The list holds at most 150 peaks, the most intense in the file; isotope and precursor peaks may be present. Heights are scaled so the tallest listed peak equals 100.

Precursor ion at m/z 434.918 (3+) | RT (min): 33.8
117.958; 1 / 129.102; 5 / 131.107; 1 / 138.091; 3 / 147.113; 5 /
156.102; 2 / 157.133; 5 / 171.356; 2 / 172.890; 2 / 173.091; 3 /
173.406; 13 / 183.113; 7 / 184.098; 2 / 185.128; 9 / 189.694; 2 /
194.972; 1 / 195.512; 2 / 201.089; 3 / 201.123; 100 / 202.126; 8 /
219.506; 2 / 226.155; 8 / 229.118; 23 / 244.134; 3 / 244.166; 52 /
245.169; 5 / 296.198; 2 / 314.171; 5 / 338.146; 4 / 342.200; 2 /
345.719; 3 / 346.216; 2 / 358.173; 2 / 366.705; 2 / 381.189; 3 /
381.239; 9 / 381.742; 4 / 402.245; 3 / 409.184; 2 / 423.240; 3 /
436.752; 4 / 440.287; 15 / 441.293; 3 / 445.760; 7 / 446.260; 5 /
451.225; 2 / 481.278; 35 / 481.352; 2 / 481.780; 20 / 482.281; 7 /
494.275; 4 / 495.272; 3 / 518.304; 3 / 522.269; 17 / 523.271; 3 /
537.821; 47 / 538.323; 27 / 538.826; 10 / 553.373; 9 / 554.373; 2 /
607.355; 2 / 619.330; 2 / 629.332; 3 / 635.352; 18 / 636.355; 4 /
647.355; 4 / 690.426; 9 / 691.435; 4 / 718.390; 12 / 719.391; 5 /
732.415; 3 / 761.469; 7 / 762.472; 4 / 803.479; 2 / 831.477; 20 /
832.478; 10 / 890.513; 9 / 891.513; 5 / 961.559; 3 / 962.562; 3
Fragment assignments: 129.102 = y1-H2O; 147.113 = y1; 157.133 = int LA-CO; 173.091 = int AQ[+0.9840]-CO; 185.128 = int LA; 201.089 = int AQ[+0.9840]; 201.123 = a2; 202.126 = a2 isotope; 226.155 = y2-H2O; 229.118 = b2; 244.166 = y2; 245.169 = y2 isotope; 314.171 = int LAQ[+0.9840]; 338.146 = int Q[+0.9840]AH; 342.200 = b3; 345.719 = y6++; 381.239 = y7++; 381.742 = y7++ isotope; 409.184 = int AQ[+0.9840]AH; 440.287 = y4; 441.293 = y4 isotope; 445.760 = y8++; 446.260 = y8++ isotope; 481.278 = y9++; 481.780 = y9++ isotope; 482.281 = y9++ 2nd isotope; 537.821 = y10++; 538.323 = y10++ isotope; 538.826 = y10++ 2nd isotope; 553.373 = y5; 554.373 = y5 isotope; 690.426 = y6; 691.435 = y6 isotope; 761.469 = y7; 762.472 = y7 isotope; 890.513 = y8; 891.513 = y8 isotope; 961.559 = y9; 962.562 = y9 isotope
Peptide matches:
#1 DLLAQ[+0.9840]AHLPVPK | 99%
Formula: C60H99N15O17
Calculated monoisotopic mass: 1301.7343 Da
Protein's organism: Ferrimicrobium acidiphilum
Order taken from the database: D1-L2, P9-V10

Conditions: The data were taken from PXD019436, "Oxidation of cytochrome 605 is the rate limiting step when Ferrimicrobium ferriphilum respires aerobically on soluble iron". The material is from Ferrimicrobium acidiphilum DSM 19497. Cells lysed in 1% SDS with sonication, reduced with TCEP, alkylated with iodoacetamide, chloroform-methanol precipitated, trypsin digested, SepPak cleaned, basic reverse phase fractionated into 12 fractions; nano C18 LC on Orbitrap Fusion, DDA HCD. Digestion protease: trypsin. The instrument was Orbitrap Fusion, and the fragmentation method was HCD.